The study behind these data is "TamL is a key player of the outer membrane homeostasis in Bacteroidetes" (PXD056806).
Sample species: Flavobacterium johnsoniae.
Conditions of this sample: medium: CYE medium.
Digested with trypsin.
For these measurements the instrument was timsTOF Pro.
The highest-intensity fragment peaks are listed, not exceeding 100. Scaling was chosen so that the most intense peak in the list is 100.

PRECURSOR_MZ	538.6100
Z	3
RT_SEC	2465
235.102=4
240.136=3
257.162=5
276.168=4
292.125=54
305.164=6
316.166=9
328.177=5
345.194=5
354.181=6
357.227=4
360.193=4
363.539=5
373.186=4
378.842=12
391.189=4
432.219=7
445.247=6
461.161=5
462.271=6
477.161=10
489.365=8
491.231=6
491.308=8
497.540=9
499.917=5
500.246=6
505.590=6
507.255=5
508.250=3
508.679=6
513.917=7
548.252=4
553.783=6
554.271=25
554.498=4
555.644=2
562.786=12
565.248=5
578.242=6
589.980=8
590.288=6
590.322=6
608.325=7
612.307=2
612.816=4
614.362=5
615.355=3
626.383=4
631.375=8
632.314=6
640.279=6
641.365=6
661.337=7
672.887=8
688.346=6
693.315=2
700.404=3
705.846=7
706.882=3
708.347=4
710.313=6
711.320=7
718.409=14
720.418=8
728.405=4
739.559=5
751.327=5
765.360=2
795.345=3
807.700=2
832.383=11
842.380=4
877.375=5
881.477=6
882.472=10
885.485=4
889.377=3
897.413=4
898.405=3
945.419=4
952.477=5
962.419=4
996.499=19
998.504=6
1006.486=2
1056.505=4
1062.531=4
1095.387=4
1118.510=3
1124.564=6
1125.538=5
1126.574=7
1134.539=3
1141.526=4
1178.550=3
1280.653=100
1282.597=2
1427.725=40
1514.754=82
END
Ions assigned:
y5	631.375
y6	718.409
y7	881.477
y8	996.499
y9	1124.564
y9²⁺	562.786
y11	1280.653
y12	1427.725
y13	1514.754
y13³⁺	505.590
y2-H2O	257.162
y5-NH3	614.362
y6-H2O	700.404
y9-H2O²⁺	553.783
y9-NH3²⁺	554.271
y11-NH3²⁺	632.314
y12-NH3²⁺	705.846
b3-H2O	316.166
b4-H2O	373.186
b12-H2O²⁺	661.337
Interpretation: VSFGVQDYSEKVQK, 0.99
Elemental formula: C72H112N18O24; Monoisotopic mass: 1612.8097 Da; Precursor mass error: -0.9 ppm; Matched intensity: 45%; Cleavages seen: 8 of 13; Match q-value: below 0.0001; Protein: Coproporphyrinogen-III oxidase (SAMN05444388_105287, A0A1M5PB90)